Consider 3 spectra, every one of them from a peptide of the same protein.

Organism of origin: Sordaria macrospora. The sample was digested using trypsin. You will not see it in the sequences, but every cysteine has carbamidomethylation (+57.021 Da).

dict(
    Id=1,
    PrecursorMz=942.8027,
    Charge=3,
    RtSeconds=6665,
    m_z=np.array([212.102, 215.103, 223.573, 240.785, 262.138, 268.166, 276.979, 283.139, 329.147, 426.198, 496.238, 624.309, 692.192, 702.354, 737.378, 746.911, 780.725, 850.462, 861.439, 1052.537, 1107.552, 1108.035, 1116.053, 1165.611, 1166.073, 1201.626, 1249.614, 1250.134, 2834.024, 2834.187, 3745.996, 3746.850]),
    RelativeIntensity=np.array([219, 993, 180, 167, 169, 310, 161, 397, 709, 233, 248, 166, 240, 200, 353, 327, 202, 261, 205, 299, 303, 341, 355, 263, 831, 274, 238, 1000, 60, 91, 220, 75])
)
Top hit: DVNPAVQSFFDDLRDGTVLLQAYDK
Confidence: 0.90
Peak labels:
int. NP 212.102
b2 215.103
y2 262.138
int. PAV 268.166
int. NPA 283.139
b3 329.147
b4 426.198
y4 496.238
y5 624.309
y6 737.378
y7 850.462
y15^2+ 861.439
y19-17^2+ 1107.552
y19^2+ 1116.053
b21^2+ 1166.073
b22^2+ 1201.626
y22^2+ 1249.614

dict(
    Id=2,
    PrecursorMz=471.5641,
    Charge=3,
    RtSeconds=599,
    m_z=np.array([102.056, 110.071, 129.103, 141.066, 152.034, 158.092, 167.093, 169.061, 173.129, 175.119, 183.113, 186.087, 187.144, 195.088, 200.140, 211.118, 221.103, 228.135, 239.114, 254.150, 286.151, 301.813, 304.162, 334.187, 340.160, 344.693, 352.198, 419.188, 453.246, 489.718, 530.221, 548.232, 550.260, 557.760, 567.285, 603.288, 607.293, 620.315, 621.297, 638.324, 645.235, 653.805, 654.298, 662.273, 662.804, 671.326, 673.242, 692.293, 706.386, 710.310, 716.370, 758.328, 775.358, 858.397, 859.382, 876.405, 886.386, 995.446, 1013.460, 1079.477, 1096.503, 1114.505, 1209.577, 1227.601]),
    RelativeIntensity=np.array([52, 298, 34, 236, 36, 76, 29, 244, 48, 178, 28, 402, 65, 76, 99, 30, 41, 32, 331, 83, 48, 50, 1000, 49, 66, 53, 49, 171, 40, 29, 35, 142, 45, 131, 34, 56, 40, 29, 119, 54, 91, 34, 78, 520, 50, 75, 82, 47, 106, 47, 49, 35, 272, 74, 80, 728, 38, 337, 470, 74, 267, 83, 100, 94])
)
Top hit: ANITHTINEDER
Confidence: 0.99
Peak labels:
immonium E 102.056
immonium H 110.071
a2 158.092
b2-17 169.061
y1 175.119
b2 186.087
int. NI-28 200.140
int. TH-28 211.118
int. TH-18 221.103
int. NI 228.135
int. TH 239.114
y2-18 286.151
y2 304.162
int. ITH-18 334.187
int. THT 340.160
int. ITH 352.198
y3 419.188
int. ITHT 453.246
y4-18 530.221
y4 548.232
y9^2+ 557.760
b6-18 620.315
b6-17 621.297
b6 638.324
y5 662.273
y11-17^2+ 662.804
y11^2+ 671.326
y6-17 758.328
y6 775.358
y7-18 858.397
y7-17 859.382
y7 876.405
y8-18 995.446
y8 1013.460
y9-18 1096.503
y9 1114.505
y10-18 1209.577
y10 1227.601

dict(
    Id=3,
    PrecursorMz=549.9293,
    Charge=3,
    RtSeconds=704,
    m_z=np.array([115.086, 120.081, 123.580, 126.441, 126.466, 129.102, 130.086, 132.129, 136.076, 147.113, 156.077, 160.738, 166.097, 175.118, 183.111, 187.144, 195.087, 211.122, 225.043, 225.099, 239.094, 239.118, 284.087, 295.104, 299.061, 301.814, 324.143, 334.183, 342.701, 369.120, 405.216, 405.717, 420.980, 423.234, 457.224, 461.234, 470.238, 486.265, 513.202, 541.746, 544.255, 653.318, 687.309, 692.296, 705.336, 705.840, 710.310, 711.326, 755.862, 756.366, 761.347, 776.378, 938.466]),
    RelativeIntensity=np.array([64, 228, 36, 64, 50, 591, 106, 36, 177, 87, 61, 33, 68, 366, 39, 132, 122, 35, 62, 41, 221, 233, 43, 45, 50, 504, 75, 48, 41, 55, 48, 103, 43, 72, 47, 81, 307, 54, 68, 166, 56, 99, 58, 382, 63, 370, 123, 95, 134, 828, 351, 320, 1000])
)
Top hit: HTINEDERTEFTR
Confidence: 0.99
Peak labels:
immonium F 120.081
y1 175.118
a2 211.122
b3-18 334.183
y6^2+ 405.216
y3 423.234
prec-17^3+ 544.255
y5 653.318
b6-18 692.296
y11^2+ 705.336
b6 710.310
y12^2+ 755.862
y7 938.466

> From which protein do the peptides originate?
Fimbrin (SMACR_06170, A0A8S8ZRL9).

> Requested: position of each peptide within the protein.
ANITHTINEDER (131-142), HTINEDERTEFTR (135-147), DVNPAVQSFFDDLRDGTVLLQAYDK (427-451).

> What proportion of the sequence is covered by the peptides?
Sequence coverage: 42/649 residues, 6%.